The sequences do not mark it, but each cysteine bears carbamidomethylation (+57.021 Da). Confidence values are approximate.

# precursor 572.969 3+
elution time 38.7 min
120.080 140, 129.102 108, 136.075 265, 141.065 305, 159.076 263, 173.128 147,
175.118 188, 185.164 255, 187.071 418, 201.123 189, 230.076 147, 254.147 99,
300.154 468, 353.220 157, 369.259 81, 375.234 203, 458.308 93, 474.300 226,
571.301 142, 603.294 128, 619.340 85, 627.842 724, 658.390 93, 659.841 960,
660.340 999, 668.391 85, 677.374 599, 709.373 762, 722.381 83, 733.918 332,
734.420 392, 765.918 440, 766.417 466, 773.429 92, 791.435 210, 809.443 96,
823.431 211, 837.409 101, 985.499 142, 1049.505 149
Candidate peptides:
#1 ADLVLRPDDTM(+15.99)VSLR, probability 0.99
Modified residues: oxidation on M11 | Chemical formula: C72H125N21O25S | Theoretical neutral mass: 1715.8876 Da | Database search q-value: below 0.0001 | Taxon: Caenorhabditis elegans | Neutral mass: 1715.885 Da | Residues whose order the peaks leave open: R6-D8, T10-M11, S13-L14
Peak identities:
ion	m/z
a2+	159.076
internal SL-CO	173.128
y1+	175.118
b2+	187.071
internal SL	201.123
b3+	300.154
internal VLR	369.259
y3+	375.234
y4+	474.300
y10-CH4SO++	571.301
y10++	603.294
y11-CH4SO++	627.842
y6-CH4SO+	658.390
y11++	659.841
y11++ iso1	660.340
y12-CH4SO++	677.374
y12++	709.373
y6+	722.381
y13-CH4SO++	733.918
y13-CH4SO++ iso1	734.420
y13++	765.918
y13++ iso1	766.417
y14-CH4SO++	791.435
y14++	823.431
y7+	837.409

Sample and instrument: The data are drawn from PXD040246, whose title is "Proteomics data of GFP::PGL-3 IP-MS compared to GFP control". The material is from Caenorhabditis elegans. Conditions of this sample: material: embryos; treatment: heat stress (26 °C); extract: GFP-Trap immunoprecipitation. Digestion: trypsin. Which instrument and fragmentation? Orbitrap Exploris 480 and HCD.